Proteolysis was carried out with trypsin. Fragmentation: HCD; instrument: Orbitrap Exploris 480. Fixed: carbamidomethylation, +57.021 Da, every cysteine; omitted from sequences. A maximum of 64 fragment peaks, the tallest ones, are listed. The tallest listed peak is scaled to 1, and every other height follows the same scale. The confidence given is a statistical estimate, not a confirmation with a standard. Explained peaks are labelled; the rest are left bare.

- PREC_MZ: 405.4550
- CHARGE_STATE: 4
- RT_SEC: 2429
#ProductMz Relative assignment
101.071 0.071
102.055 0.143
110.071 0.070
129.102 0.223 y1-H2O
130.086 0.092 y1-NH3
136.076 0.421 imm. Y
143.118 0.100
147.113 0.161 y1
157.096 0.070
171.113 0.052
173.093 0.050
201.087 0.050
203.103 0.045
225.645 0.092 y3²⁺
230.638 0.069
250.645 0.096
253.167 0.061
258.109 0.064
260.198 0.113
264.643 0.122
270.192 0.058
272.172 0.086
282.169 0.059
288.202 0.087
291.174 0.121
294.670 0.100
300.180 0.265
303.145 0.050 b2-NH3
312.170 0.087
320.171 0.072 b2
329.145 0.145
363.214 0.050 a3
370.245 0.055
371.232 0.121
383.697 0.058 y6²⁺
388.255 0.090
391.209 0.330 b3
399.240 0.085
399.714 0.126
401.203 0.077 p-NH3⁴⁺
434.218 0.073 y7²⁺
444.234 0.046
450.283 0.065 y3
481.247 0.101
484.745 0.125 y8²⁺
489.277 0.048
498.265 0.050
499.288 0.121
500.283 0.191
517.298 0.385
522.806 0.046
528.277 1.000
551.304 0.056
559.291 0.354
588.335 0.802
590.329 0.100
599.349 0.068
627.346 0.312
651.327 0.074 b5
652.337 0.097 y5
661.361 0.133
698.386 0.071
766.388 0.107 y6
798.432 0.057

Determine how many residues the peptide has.
Residues: 13.

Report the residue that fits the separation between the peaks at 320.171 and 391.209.
The two peaks differ by 71.038; this matches alanine (A), residue mass 71.037.

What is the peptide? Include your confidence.
YRAPYTTNSDFRK
Certainty: 0.99
Alternative assignments: -
Likely co-fragmented peptide: LREEVAEQIK (3+), giving 260.198: y2; 270.192: b2; 388.255: y3; 517.298: y4; 528.277: b4; 588.335: y5; 627.346: b5; 698.386: b6